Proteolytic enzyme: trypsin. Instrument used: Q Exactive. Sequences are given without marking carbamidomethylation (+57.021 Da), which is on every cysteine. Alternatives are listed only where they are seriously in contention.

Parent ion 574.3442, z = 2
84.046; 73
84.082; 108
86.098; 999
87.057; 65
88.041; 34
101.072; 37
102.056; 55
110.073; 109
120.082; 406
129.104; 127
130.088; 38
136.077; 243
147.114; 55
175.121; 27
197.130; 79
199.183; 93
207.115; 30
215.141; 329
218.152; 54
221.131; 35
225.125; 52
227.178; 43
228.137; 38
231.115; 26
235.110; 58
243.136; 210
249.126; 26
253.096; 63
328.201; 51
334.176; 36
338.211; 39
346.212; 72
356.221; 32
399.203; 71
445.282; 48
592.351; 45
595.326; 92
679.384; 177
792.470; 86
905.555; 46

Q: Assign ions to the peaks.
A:
84.046: immonium E-H2O
84.082: immonium K-NH3
86.098: immonium L/I
101.072: immonium Q
102.056: a(1)+
120.082: immonium F
129.104: y(1)-H2O+
130.088: y(1)-NH3+
147.114: y(1)+
199.183: internal LL-CO
207.115: internal SF-CO
215.141: a(2)+
218.152: y(2)+
225.125: b(2)-H2O+
227.178: internal LL
228.137: internal VQ
235.110: internal SF
243.136: b(2)+
328.201: y(3)-H2O+
338.211: b(3)-H2O+
346.212: y(3)+
356.221: b(3)+
445.282: y(4)+
592.351: y(5)+
679.384: y(6)+
792.470: y(7)+
905.555: y(8)+

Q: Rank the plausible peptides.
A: ELLLSFVQAK
Assignment confidence: probable, 90%

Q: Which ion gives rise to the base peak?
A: The ion immonium L/I accounts for m/z 86.098: the immonium ion of leucine or isoleucine.

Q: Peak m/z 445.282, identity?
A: You are looking at y(4)+ at m/z 445.282, which corresponds to the last 4 residues (VQAK), charge 1+.